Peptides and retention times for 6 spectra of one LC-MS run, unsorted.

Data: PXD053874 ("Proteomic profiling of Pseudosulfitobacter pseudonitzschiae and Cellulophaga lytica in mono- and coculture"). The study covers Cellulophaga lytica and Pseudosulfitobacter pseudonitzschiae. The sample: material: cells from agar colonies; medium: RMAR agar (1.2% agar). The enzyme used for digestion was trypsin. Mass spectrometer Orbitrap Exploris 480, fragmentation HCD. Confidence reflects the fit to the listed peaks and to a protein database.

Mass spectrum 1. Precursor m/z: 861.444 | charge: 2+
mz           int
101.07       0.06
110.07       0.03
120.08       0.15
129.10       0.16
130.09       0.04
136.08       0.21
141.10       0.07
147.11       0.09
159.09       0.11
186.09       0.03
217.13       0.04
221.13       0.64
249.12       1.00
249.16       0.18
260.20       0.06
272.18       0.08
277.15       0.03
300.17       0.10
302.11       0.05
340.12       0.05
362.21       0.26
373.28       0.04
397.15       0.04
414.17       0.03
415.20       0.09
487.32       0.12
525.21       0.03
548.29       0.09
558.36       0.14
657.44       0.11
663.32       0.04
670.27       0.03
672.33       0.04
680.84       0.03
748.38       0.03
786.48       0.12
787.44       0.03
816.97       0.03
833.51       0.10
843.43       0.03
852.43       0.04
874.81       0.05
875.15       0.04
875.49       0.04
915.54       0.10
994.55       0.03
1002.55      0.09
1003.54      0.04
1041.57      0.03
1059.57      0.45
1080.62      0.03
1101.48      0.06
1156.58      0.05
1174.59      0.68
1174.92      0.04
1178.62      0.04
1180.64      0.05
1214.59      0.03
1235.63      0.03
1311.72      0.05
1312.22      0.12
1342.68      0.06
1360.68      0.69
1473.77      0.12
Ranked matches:
1. TFIWDGSEEVANLLK: confident, 99%
Marked peaks: immonium F = 120.08 | y1-H2O = 129.10 | y1-NH3 = 130.09 | y1 = 147.11 | immonium W = 159.09 | int. AN = 186.09 | a2 = 221.13 | b2 = 249.12 | y2 = 260.20 | int. IW-CO = 272.18 | int. IW = 300.17 | int. WD = 302.11 | b3 = 362.21 | y3 = 373.28 | int. IWD = 415.20 | y4 = 487.32 | b4 = 548.29 | y5 = 558.36 | y6 = 657.44 | b5 = 663.32 | y12-NH3 2+ = 672.33 | y12 2+ = 680.84 | y7 = 786.48 | p-H2O 2+ = 852.43 | y9 = 1002.55 | y10-H2O = 1041.57 | y10 = 1059.57 | y11-H2O = 1156.58 | y11 = 1174.59 | y12-H2O = 1342.68 | y12 = 1360.68 | y13 = 1473.77
Elution time: 47.2 minutes

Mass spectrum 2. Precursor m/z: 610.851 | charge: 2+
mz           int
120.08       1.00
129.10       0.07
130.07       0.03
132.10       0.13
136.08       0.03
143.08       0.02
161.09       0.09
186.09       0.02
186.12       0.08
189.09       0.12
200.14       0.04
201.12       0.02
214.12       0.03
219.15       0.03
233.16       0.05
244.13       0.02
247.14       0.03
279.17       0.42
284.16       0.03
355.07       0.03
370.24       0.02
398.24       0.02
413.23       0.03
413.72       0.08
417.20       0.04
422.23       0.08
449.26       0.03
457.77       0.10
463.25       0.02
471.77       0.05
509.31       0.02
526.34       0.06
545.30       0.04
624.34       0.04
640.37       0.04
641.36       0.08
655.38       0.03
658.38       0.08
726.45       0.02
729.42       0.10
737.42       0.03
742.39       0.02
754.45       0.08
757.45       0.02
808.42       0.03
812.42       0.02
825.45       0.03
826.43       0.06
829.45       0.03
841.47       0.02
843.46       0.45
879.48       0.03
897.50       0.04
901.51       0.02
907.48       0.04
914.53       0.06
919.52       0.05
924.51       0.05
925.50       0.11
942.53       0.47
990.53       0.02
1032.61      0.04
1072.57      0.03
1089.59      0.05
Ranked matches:
1. TSLDKLANVFI: confident, 99%
Marked peaks: immonium F = 120.08 | y1 = 132.10 | a2 = 161.09 | int. AN = 186.09 | int. NV-CO = 186.12 | b2 = 189.09 | int. SL = 201.12 | int. NV = 214.12 | int. VF-CO = 219.15 | int. DK = 244.13 | int. VF = 247.14 | y2 = 279.17 | b3-H2O = 284.16 | int. LANV = 398.24 | b8-H2O 2+ = 413.23 | b8-NH3 2+ = 413.72 | b4 = 417.20 | b8 2+ = 422.23 | b9-NH3 2+ = 463.25 | b9 2+ = 471.77 | b5 = 545.30 | b6-H2O = 640.37 | b6 = 658.38 | b7 = 729.42 | b8-H2O = 825.45 | b8-NH3 = 826.43 | b8 = 843.46 | y8-H2O = 901.51 | a9 = 914.53 | y8 = 919.52 | b9-H2O = 924.51 | b9-NH3 = 925.50 | b9 = 942.53 | y9 = 1032.61 | b10-NH3 = 1072.57 | b10 = 1089.59
Elution time: 41.2 minutes

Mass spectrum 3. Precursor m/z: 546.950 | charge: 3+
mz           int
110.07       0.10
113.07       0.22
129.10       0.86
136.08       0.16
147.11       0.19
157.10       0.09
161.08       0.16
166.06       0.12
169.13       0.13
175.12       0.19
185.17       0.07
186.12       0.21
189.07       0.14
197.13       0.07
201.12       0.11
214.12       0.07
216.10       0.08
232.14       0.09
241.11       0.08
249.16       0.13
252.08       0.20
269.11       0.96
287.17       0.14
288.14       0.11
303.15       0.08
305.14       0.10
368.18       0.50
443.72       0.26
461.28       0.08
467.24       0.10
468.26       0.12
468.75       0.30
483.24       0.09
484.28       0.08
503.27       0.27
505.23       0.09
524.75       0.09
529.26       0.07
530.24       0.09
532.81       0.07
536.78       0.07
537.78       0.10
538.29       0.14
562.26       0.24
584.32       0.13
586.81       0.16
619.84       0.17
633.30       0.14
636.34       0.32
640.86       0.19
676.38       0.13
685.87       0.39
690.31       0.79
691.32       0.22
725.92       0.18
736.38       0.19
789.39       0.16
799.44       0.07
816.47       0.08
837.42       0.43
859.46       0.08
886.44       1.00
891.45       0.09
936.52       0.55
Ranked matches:
1. MHVVTGKPVGAGGSEGR: confident, 99%
Marked peaks: immonium H = 110.07 | int. VG-CO = 129.10 | int. VG = 157.10 | int. PV-CO = 169.13 | y1 = 175.12 | int. GK = 186.12 | int. PV = 197.13 | int. VT = 201.12 | y4-NH3 2+ = 216.10 | y2 = 232.14 | a2 = 241.11 | b2 = 269.11 | int. TGK = 287.17 | b3 = 368.18 | y10 2+ = 443.72 | b4 = 467.24 | y16 3+ = 503.27 | y5 = 505.23 | y6 = 562.26 | y13 2+ = 586.81 | y7 = 633.30 | y14 2+ = 636.34 | y15 2+ = 685.87 | b7-NH3 = 736.38 | y9 = 789.39 | y10 = 886.44
Elution time: 9.8 minutes

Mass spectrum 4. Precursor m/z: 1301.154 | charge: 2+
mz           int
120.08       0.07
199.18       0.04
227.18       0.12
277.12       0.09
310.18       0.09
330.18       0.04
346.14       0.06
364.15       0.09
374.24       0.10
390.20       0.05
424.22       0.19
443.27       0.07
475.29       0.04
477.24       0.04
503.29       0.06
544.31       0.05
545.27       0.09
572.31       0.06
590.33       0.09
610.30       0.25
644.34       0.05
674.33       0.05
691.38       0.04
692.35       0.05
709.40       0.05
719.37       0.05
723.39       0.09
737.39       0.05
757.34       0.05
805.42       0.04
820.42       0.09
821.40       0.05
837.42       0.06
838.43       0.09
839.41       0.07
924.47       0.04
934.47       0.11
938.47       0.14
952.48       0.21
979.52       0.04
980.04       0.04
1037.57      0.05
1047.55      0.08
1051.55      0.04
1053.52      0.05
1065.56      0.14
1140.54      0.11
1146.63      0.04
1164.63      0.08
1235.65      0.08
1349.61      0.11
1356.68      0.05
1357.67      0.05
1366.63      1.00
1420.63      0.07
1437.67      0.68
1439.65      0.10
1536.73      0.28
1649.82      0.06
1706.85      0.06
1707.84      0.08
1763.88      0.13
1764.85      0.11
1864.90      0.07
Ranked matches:
1. LLFESFTGGLVAPESDTNLWNYK: confident, 99%
Marked peaks: immonium F = 120.08 | a2 = 199.18 | b2 = 227.18 | int. FE = 277.12 | y2 = 310.18 | int. FES-H2O = 346.14 | int. FES = 364.15 | b3 = 374.24 | int. LFE = 390.20 | y3 = 424.22 | a4 = 475.29 | int. LFES = 477.24 | b4 = 503.29 | b5-H2O = 572.31 | b5 = 590.33 | y4 = 610.30 | a6 = 709.40 | b6-H2O = 719.37 | y5 = 723.39 | b6 = 737.39 | b7-H2O = 820.42 | y6 = 837.42 | b7 = 838.43 | b9-H2O = 934.47 | y7 = 938.47 | b9 = 952.48 | a10 = 1037.57 | b10-H2O = 1047.55 | b10 = 1065.56 | y9 = 1140.54 | b11-H2O = 1146.63 | b11 = 1164.63 | b12 = 1235.65 | y11-NH3 = 1349.61 | y11 = 1366.63 | y12-NH3 = 1420.63 | y12 = 1437.67 | y13 = 1536.73 | y14 = 1649.82 | y15 = 1706.85 | y16 = 1763.88 | b17 = 1764.85 | y17 = 1864.90
Elution time: 49.9 minutes

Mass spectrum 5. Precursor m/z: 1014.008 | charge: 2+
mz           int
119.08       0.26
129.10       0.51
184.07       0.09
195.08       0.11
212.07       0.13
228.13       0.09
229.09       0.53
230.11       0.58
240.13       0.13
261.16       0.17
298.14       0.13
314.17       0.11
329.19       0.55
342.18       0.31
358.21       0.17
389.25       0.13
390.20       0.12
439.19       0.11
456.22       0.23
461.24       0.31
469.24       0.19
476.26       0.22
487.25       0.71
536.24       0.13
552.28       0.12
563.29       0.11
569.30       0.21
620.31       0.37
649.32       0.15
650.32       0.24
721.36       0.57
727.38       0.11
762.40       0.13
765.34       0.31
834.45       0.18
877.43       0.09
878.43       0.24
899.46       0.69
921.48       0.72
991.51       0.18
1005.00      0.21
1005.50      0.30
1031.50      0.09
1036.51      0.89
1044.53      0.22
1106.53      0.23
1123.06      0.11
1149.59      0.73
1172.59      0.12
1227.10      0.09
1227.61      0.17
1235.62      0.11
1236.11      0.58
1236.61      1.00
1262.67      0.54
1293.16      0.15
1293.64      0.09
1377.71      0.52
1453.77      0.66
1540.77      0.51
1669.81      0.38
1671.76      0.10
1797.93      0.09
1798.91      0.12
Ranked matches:
1. TQKEYDLLDSITGSFPGR: confident, 99%
Marked peaks: b2 = 230.11 | y3 = 329.19 | b3 = 358.21 | y9 2+ = 461.24 | b4-H2O = 469.24 | y4 = 476.26 | b4 = 487.25 | int. KEYD = 536.24 | y5 = 563.29 | y6 = 620.31 | b5 = 650.32 | y7 = 721.36 | b6 = 765.34 | y8 = 834.45 | b7 = 878.43 | y16 2+ = 899.46 | y9 = 921.48 | b8 = 991.51 | p-H2O 2+ = 1005.00 | p-NH3 2+ = 1005.50 | y10 = 1036.51 | b9 = 1106.53 | y11 = 1149.59 | y12 = 1262.67 | y13 = 1377.71 | y14 = 1540.77 | y15 = 1669.81
Elution time: 39.2 minutes

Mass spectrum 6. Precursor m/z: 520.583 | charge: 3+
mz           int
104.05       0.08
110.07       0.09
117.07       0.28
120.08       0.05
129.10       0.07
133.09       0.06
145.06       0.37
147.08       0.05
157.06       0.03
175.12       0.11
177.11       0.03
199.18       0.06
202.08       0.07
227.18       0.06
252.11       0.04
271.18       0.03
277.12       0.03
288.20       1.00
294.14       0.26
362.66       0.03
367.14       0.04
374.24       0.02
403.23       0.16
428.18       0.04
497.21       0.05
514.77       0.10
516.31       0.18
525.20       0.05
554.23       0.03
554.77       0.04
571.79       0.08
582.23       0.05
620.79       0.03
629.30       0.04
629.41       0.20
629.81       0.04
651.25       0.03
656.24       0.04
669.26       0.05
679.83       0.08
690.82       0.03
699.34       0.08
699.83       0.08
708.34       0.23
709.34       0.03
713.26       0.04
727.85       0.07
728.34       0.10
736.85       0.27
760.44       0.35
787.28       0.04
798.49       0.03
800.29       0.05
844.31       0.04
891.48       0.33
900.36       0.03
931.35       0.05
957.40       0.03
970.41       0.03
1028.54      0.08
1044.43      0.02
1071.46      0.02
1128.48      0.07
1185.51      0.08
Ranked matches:
1. SGGTDNHMMLIDLR: confident, 99%
Marked peaks: immonium M = 104.05 | immonium H = 110.07 | a2 = 117.07 | b2 = 145.06 | y1 = 175.12 | int. LI-CO = 199.18 | b3 = 202.08 | int. LI = 227.18 | int. NH = 252.11 | y2-NH3 = 271.18 | y2 = 288.20 | int. DNH = 367.14 | y3 = 403.23 | y8 2+ = 514.77 | y4 = 516.31 | y9 2+ = 571.79 | y10-NH3 2+ = 620.79 | y10 2+ = 629.30 | y10 2+ iso1 = 629.81 | b7-H2O = 651.25 | b7 = 669.26 | y11 2+ = 679.83 | y12-H2O 2+ = 699.34 | y12-NH3 2+ = 699.83 | y12 2+ = 708.34 | y13-H2O 2+ = 727.85 | y13-NH3 2+ = 728.34 | y13 2+ = 736.85 | y6 = 760.44 | b8 = 800.29 | y7 = 891.48 | b9 = 931.35 | y8 = 1028.54 | b10 = 1044.43
Elution time: 30.2 minutes